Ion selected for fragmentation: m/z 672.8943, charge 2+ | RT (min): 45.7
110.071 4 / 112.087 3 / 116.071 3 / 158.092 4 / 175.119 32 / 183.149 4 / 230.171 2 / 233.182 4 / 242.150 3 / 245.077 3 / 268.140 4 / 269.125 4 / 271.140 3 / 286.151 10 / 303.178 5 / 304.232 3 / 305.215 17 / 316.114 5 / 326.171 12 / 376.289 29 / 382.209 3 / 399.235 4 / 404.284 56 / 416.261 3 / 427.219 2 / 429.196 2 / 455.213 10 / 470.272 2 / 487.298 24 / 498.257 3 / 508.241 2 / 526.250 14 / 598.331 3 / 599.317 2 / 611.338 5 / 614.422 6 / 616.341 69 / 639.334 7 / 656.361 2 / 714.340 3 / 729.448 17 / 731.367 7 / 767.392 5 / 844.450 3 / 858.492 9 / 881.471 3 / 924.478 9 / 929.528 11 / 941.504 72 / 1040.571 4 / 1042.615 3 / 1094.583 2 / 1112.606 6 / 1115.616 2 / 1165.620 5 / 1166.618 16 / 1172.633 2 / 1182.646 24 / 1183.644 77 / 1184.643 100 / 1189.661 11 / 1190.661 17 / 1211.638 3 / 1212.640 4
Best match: [TMTpro]-VPLDEALQR
Assignment confidence: 0.99
Theoretical neutral mass: 1343.7734 Da
Error: +0.5 ppm
Share of listed intensity explained: 58%
Bonds covered: 8 of 8
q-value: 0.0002
From protein: Plectin (PLEC, Q15149)
Precursor neutral mass: 1343.774 Da
Residues the ladder does not order: none
Labelled peaks:
imm. R-NH3	112.09
y1-NH3+	158.09
y1+	175.12
int(LQ)	242.15
int(DE)	245.08
y2-NH3+	286.15
y2+	303.18
cleaved tag	305.22
int(DEA)	316.11
int(PLD)	326.17
a1+	376.29
y3-NH3+	399.24
b1+	404.28
y3+	416.26
int(LDEA)	429.20
int(PLDE)	455.21
y4-NH3+	470.27
y4+	487.30
int(PLDEA)	526.25
y5-H2O+	598.33
y5-NH3+	599.32
b3+	614.42
y5+	616.34
int(PLDEAL)	639.33
y6-NH3+	714.34
b4+	729.45
y6+	731.37
y7+	844.45
b5+	858.49
y8-NH3+	924.48
b6+	929.53
y8+	941.50
b7+	1042.62

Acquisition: Sample: Homo sapiens. Sample details: material: cells. The protease used was trypsin. The spectra were recorded with HCD fragmentation.